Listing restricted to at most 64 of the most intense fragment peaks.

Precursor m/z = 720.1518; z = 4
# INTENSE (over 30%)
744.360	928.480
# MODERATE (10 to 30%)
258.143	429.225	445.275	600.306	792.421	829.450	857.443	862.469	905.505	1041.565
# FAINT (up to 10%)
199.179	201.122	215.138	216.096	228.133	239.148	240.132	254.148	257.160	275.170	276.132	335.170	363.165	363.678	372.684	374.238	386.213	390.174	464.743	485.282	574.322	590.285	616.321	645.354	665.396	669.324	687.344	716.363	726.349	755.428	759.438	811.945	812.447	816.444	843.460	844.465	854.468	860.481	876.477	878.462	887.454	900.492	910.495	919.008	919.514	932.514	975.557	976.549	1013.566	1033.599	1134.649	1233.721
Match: [Carbamidomethyl]-RTAVDSGIALLTNFQVTKLFAEAVQK (likely)
Interpreted peaks: internal VT 201.12 | internal LT 215.14 | internal TN 216.10 | internal QV 228.13 | y2-H2O 257.16 | y2-NH3 258.14 | y2 275.17 | internal FQ 276.13 | b6-H2O²⁺ 335.17 | internal TNF 363.17 | b7-H2O²⁺ 363.68 | b7²⁺ 372.68 | y3 374.24 | b3 386.21 | internal NFQ 390.17 | b8²⁺ 429.23 | y4 445.28 | b9²⁺ 464.74 | b4 485.28 | y5 574.32 | b5 600.31 | y6 645.35 | b6-H2O 669.32 | b6 687.34 | a7 716.36 | b7-H2O 726.35 | b7 744.36 | y7 792.42 | y14²⁺ 811.95 | y14²⁺+i 812.45 | a8 829.45 | b8 857.44 | y15²⁺ 862.47 | a9 900.49 | y8 905.51 | y16-NH3²⁺ 910.50 | y16²⁺ 919.01 | y16²⁺+i 919.51 | b9 928.48 | y17²⁺ 975.56 | a10 1013.57 | y9 1033.60 | b10 1041.57 | y10 1134.65 | y11 1233.72

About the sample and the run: Experimental condition: genotype: wild type. Enzyme: trypsin. Dissociation method: HCD.